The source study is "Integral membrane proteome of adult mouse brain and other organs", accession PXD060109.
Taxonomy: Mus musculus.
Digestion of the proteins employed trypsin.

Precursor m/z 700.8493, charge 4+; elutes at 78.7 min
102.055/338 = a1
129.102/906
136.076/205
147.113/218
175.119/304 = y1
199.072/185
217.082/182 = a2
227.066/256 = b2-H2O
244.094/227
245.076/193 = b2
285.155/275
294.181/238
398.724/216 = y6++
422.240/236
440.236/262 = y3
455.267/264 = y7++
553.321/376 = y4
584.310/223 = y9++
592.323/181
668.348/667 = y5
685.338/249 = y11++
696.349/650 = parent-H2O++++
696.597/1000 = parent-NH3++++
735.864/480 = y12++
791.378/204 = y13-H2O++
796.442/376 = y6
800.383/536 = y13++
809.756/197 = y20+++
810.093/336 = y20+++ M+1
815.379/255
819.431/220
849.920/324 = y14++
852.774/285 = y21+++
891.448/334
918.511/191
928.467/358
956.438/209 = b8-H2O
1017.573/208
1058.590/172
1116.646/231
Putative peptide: EDESIRPFKVETSDEEIKDLHQR
Estimated confidence: 99%
Modifications: none | Calculated mass: 2799.3675 Da | Precursor error: +0.2 ppm | Matched intensity: 64% | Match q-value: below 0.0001 | Protein match: Epoxide hydrolase 1 (Ephx1, Q9D379) | Location: 44-66 | Neutral mass: 2799.368 Da